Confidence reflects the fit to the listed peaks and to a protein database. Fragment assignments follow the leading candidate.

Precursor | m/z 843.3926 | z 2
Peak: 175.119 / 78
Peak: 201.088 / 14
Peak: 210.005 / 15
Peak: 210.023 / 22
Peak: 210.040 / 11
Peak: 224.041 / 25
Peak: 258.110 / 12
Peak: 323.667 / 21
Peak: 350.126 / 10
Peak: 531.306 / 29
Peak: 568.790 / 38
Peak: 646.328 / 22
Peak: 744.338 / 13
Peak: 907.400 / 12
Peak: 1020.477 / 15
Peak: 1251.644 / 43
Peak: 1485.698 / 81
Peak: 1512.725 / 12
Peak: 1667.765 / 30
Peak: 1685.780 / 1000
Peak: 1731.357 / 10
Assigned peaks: y1 (175.12) | y4 (531.31) | y5 (646.33) | y9++ (568.79) | y12 (1485.70) | b2 (201.09) | b3 (258.11) | y7-NH3 (907.40) | y8-NH3 (1020.48) | prec (1685.78)
Hits:
1. AEGYEVLYDDRAER (90%)
Elemental formula: C72H108N20O27; Calculated monoisotopic mass: 1684.7693 Da; Mass error: +0.8 ppm; Bond coverage: 6 of 13; Taxon: Bacillus subtilis

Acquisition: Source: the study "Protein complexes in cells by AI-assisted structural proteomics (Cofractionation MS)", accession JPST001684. Biological source: Bacillus subtilis subsp. subtilis str. 168. Conditions of this sample: strain: 168. Protease for the digest: trypsin. Instrument: Q Exactive.